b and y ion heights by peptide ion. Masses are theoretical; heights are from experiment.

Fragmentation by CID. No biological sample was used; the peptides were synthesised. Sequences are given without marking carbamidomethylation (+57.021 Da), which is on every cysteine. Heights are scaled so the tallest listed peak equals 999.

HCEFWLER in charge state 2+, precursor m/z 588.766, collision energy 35
1039.467/999 y7
879.436/889 y6
750.393/450 y5
298.097/290 b2
603.325/180 y4
520.237/170 y7^2
1002.414/130 b7
417.246/100 y3
873.371/90 b6
760.287/80 b5
574.208/70 b4
427.139/60 b3
304.162/40 y2
437.189/40 b6^2
175.119/30 y1
287.608/10 b4^2

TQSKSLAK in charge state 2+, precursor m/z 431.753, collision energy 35
633.393/999 y6
230.114/310 b2
716.394/180 b7
381.229/150 y7^2
418.266/130 y4
546.361/120 y5
147.113/90 y1
317.146/70 b3
532.273/70 b5
218.150/50 y2
645.357/50 b6
331.234/30 y3
266.640/20 b5^2
358.701/20 b7^2
445.241/20 b4
761.452/10 y7

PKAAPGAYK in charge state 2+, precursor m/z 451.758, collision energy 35
677.362/999 y7
226.155/280 b2
535.287/230 y5
403.232/220 y8^2
606.325/170 y6
368.229/100 b4
297.192/80 b3
756.404/70 b8
805.457/60 y8
593.341/50 b7
310.176/40 y2
147.113/20 y1
303.666/10 y6^2
378.706/10 b8^2
381.213/10 y3
438.235/10 y4

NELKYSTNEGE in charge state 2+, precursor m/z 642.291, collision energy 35
1040.490/999 y9
568.765/949 b10^2
799.310/674 y7
357.177/549 b3
549.215/475 y5
927.405/475 y8
540.254/425 b9^2
244.093/350 b2
735.367/350 b6
1079.500/300 b9
836.415/250 b7
448.167/200 y4
585.270/200 y10^2
485.272/175 b4
950.458/175 b8
1136.522/175 b10
334.124/125 y3
205.082/75 y2
324.671/75 b5^2
464.206/50 y8^2
475.733/50 b8^2
520.748/50 y9^2
636.247/25 y6
648.335/25 b5

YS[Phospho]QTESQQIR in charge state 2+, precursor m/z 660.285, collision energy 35
631.352/999 y5
861.442/340 y7
544.320/320 y4
760.395/320 y6
416.262/250 y3
288.203/160 y2
689.218/160 b5
989.501/140 y8
1145.451/100 b9
495.254/70 y8^2
331.069/60 b2
578.753/40 y9^2
904.308/40 b7
1032.367/40 b8
459.128/30 b3
560.175/30 b4
776.250/30 b6
1156.499/20 y9

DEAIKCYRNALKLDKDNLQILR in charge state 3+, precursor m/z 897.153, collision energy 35
845.933/999 b14^2
999.595/982 y8
871.500/771 y7
1114.621/684 y9
756.473/666 y6
770.464/649 y13^2
1131.131/561 y18^2
1227.706/544 y10
788.419/438 b13^2
731.877/421 b12^2
967.494/316 b16^2
880.387/298 b7
1067.083/263 y17^2
316.114/228 b3
827.486/228 y14^2
1187.673/210 y19^2
1223.192/193 y20^2
1258.171/193 b21^2
678.404/175 y11^2
909.980/158 b15^2
1024.515/158 b17^2
500.301/140 y8^2
614.356/140 y10^2
1201.628/140 b20^2
529.346/123 y4
1036.488/123 b8
1150.531/123 b9
642.430/105 y5
717.324/105 b6
734.946/105 y12^2
1221.568/105 b10
1334.652/105 b11
1081.057/88 b18^2
1145.086/88 b19^2
1539.922/88 y13
288.203/70 y2
401.287/70 y3
667.830/70 b11^2
1287.713/70 y21^2
1355.801/70 y11
1462.747/70 b12
429.198/53 b4
557.293/53 b5
611.288/53 b10^2
905.536/53 y15^2
1690.858/53 b14
359.165/35 b6^2
440.697/35 b7^2
575.769/35 b9^2
987.068/35 y16^2
1468.885/35 y12
1575.831/35 b13
518.748/18 b8^2

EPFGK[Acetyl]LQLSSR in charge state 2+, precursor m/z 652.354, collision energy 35
703.410/999 y6
462.267/679 y4
590.326/619 y5
349.183/549 y3
539.306/410 y9^2
262.151/200 y2
930.537/160 y8
873.515/110 y7
1042.557/70 b9
431.193/60 b4
465.772/50 y8^2
587.833/50 y10^2
601.298/50 b5
842.441/40 b7
374.171/30 b3
565.298/30 b10^2
714.382/30 b6
955.525/30 b8
1077.605/30 y9
1129.589/30 b10
478.266/20 b8^2
1174.658/20 y10
227.103/10 b2
521.782/10 b9^2

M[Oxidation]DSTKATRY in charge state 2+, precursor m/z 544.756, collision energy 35
510.267/999 y4
413.725/943 y7^2
454.219/611 b8^2
263.070/333 b2
439.230/333 y3
638.362/333 y5
739.410/278 y6
826.442/278 y7
338.182/111 y2
319.685/55 y5^2
350.102/55 b3
370.208/55 y6^2
471.238/55 y8^2
650.281/55 b6
941.469/55 y8

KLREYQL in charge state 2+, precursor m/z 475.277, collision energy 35
409.730/999 b6^2
821.452/226 y6
690.393/193 b5
818.452/177 b6
708.367/145 y5
345.700/113 b5^2
354.687/97 y5^2
527.330/97 b4
242.186/81 b2
398.287/64 b3
260.160/48 y2
423.224/48 y3
411.229/32 y6^2

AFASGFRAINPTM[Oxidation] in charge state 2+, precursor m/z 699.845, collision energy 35
1035.537/999 b10
921.494/659 b9
364.154/559 y3
478.197/400 y4
591.281/100 y5
617.322/100 b12^2
1233.637/80 b12
662.318/60 y6
818.419/60 y7
267.101/50 y2
737.373/50 b7
808.410/40 b8
1022.509/40 y9
581.272/30 b6
664.327/30 y12^2
965.487/30 y8
1109.541/30 y10
461.251/20 b9^2
555.274/20 y10^2
566.799/20 b11^2
1180.578/20 y11
511.758/10 y9^2
518.272/10 b10^2
1132.590/10 b11

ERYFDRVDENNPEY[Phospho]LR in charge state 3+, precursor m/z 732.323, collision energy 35
541.257/999 b8^2
711.310/943 b5
757.328/572 y5
742.830/449 y11^2
832.869/393 b13^2
955.409/393 y14^2
719.821/337 b11^2
662.799/314 b10^2
605.778/236 b9^2
985.414/213 y7
531.233/202 y3
871.371/168 y6
1114.456/168 y8
954.383/135 b14^2
1010.925/135 b15^2
660.275/123 y4
434.209/112 b6^2
596.283/112 b4
615.245/90 y9^2
379.168/79 y5^2
800.344/79 y12^2
867.411/79 b6
1229.483/79 y9
483.743/67 b7^2
873.878/67 y13^2
286.151/56 b2
557.732/56 y8^2
288.203/45 y2
664.780/45 y10^2
768.347/45 b12^2
1328.552/45 y10
449.214/34 b3
966.479/34 b7
1081.506/34 b8
356.158/22 b5^2
493.211/22 y7^2
1033.460/22 y15^2
298.645/11 b4^2
330.641/11 y4^2